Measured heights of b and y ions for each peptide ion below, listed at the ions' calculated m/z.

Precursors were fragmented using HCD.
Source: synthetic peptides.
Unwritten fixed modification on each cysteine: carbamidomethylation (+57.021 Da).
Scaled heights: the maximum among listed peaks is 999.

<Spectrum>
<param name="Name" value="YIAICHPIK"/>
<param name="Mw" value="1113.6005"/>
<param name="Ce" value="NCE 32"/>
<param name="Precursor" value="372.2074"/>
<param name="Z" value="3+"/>
<mz_array>147.11 260.20 277.15 327.67 357.25 384.22 419.73 494.31 621.31 654.34 767.42 838.46</mz_array>
<intensity_array>450 135 89 112 999 71 66 169 16 773 187 179</intensity_array>
<ann>"y1" "y2" "b2" "y5++" "y3" "y6++" "y7++" "y4" "b5" "y5" "y6" "y7"</ann>
</Spectrum>

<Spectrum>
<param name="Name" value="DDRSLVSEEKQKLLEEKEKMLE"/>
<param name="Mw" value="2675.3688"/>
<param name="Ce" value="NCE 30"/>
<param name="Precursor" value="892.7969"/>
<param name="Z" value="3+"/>
<mz_array>148.06 261.14 387.16 392.18 516.24 520.28 580.28 587.28 644.31 649.32 686.35 695.39 708.36 759.42 764.90 773.38 777.42 821.44 823.46 885.97 887.98 902.42 906.46 950.49 1014.53 1031.46 1035.50 1079.06 1143.10 1148.59 1159.56 1208.62 1261.67 1287.62 1389.77</mz_array>
<intensity_array>190 414 150 159 52 330 35 179 737 182 476 234 834 277 999 186 255 940 133 536 104 510 236 406 289 626 306 360 325 413 519 133 298 124 87</intensity_array>
<ann>"y1" "y2" "b3" "y3" "b9++" "y4" "b10++" "b5" "b11++" "y5" "b6" "y11++" "b12++" "y12++" "b13++" "b7" "y6" "b14++" "y13++" "b15++" "y14++" "b8" "y7" "b16++" "b17++" "b9" "y8" "b18++" "b19++" "y9" "b10" "b20++" "y10" "b11" "y11"</ann>
</Spectrum>

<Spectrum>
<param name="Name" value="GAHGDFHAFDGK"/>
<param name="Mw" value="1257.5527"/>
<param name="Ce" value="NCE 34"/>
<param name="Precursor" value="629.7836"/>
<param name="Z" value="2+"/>
<mz_array>129.07 147.11 204.13 266.12 319.16 323.15 361.65 397.17 438.17 466.23 497.22 528.22 537.27 565.75 585.24 601.27 674.33 722.30 793.34 821.39 936.42 993.44 1055.43 1130.50</mz_array>
<intensity_array>47 247 999 472 413 89 311 187 261 357 75 498 369 628 159 77 113 205 236 152 73 606 155 71</intensity_array>
<ann>"b2" "y1" "y2" "b3" "y3" "b4" "b7++" "b8++" "b5" "y4" "y9++" "b10++" "y5" "y10++" "b6" "y11++" "y6" "b7" "b8" "y7" "y8" "y9" "b10" "y10"</ann>
</Spectrum>

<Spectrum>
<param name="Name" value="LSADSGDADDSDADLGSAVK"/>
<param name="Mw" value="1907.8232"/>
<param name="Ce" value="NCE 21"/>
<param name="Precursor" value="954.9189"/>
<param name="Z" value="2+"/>
<mz_array>147.11 201.12 246.18 272.16 317.22 387.19 404.25 461.27 474.22 531.24 574.36 646.27 689.38 717.30 718.31 760.42 761.83 819.34 832.33 854.86 875.45 898.38 947.36 962.48 1034.39 1077.51 1149.42 1192.53 1220.45 1263.57 1335.48 1378.60 1435.62 1448.57 1505.59 1522.65 1592.62 1637.68 1663.66 1708.71 1762.72</mz_array>
<intensity_array>191 158 164 41 182 561 158 632 283 120 373 482 219 296 99 242 186 347 342 999 247 403 273 453 65 488 135 764 57 537 192 275 503 130 47 374 25 129 31 48 43</intensity_array>
<ann>"y1" "b2" "y2" "b3" "y3" "b4" "y4" "y5" "b5" "b6" "y6" "b7" "y7" "b8" "y15++" "y8" "y16++" "y17++" "b9" "y18++" "y9" "y19++" "b10" "y10" "b11" "y11" "b12" "y12" "b13" "y13" "b14" "y14" "y15" "b15" "b16" "y16" "b17" "y17" "b18" "y18" "b19"</ann>
</Spectrum>

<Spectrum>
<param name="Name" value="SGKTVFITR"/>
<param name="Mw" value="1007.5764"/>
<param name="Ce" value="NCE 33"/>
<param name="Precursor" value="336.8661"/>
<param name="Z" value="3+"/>
<mz_array>145.06 175.12 195.13 273.16 276.17 374.20 389.25 473.27 536.32 620.34 635.39 736.44</mz_array>
<intensity_array>47 747 14 141 999 229 988 217 360 48 45 83</intensity_array>
<ann>"b2" "y1" "y3++" "b3" "y2" "b4" "y3" "b5" "y4" "b6" "y5" "y6"</ann>
</Spectrum>

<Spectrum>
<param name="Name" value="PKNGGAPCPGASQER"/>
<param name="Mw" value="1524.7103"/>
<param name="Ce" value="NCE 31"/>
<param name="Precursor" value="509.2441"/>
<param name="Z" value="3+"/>
<mz_array>175.12 226.15 311.67 372.69 391.68 432.22 452.70 468.72 501.23 504.24 519.25 525.28 590.29 622.33 647.31 744.36 782.36 904.39</mz_array>
<intensity_array>43 52 105 513 107 34 20 19 76 33 139 239 104 40 224 999 120 34</intensity_array>
<ann>"y1" "b2" "b7++" "y7++" "b8++" "y3" "y8++" "b10++" "y9++" "b11++" "y4" "b6" "y5" "b7" "y6" "y7" "b8" "y8"</ann>
</Spectrum>

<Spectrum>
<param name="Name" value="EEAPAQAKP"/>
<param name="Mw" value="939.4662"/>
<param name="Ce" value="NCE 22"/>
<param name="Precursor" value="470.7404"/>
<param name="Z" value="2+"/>
<mz_array>116.07 244.17 259.09 306.18 315.20 330.13 341.70 514.30 611.35 682.39</mz_array>
<intensity_array>371 114 214 999 143 106 209 143 665 400</intensity_array>
<ann>"y1" "y2" "b2" "y6++" "y3" "b3" "y7++" "y5" "y6" "y7"</ann>
</Spectrum>

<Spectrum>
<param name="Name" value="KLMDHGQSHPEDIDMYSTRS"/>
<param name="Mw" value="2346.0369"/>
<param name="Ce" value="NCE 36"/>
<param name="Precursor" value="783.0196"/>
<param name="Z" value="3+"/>
<mz_array>106.05 242.19 262.15 363.20 450.23 486.73 488.25 517.75 613.29 625.31 630.79 657.29 688.31 725.82 744.33 769.33 802.36 810.39 859.36 861.87 867.88 897.42 930.40 972.45 987.92 1034.48 1053.44 1087.47 1109.98 1216.52 1313.57 1450.63</mz_array>
<intensity_array>23 160 77 121 289 66 253 247 398 163 132 477 186 35 999 60 130 135 683 283 56 166 303 512 116 307 164 467 92 244 714 42</intensity_array>
<ann>"y1" "b2" "y2" "y3" "y4" "y8++" "b4" "b9++" "y5" "b5" "b11++" "y11++" "b12++" "y12++" "y6" "y13++" "b14++" "b7" "y7" "y15++" "b15++" "b8" "y16++" "y8" "y17++" "b9" "y18++" "y9" "y19++" "y10" "y11" "y12"</ann>
</Spectrum>

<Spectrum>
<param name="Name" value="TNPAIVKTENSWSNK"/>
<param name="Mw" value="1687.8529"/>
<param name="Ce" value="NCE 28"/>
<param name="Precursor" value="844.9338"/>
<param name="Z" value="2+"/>
<mz_array>147.11 216.10 261.16 313.15 348.19 384.19 497.27 596.34 621.30 737.39 794.41 825.48 864.38 965.43 1093.53 1192.60 1305.68 1376.72 1473.77</mz_array>
<intensity_array>33 124 74 52 87 206 111 94 64 999 49 31 43 205 212 324 90 31 74</intensity_array>
<ann>"y1" "b2" "y2" "b3" "y3" "b4" "b5" "b6" "y5" "y13++" "y14++" "b8" "y7" "y8" "y9" "y10" "y11" "y12" "y13"</ann>
</Spectrum>

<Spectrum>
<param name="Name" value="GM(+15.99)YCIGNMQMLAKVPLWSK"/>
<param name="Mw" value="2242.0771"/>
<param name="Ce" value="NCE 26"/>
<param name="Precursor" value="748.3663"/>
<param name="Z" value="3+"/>
<mz_array>147.11 205.06 234.14 368.13 420.22 464.78 521.33 528.16 586.85 630.36 641.24 650.88 716.40 729.43 773.42 801.93 857.52 858.47 928.56 938.49 1020.02 1041.65 1172.69 1300.74</mz_array>
<intensity_array>23 390 53 148 34 6 14 97 16 203 88 24 61 47 84 999 34 562 57 543 821 41 27 7</intensity_array>
<ann>"y1" "b2" "y2" "b3" "y3" "y8++" "y9++" "b4" "y10++" "y5" "b5" "y11++" "y12++" "y6" "y13++" "y14++" "y7" "y15++" "y8" "y16++" "y17++" "y9" "y10" "y11"</ann>
</Spectrum>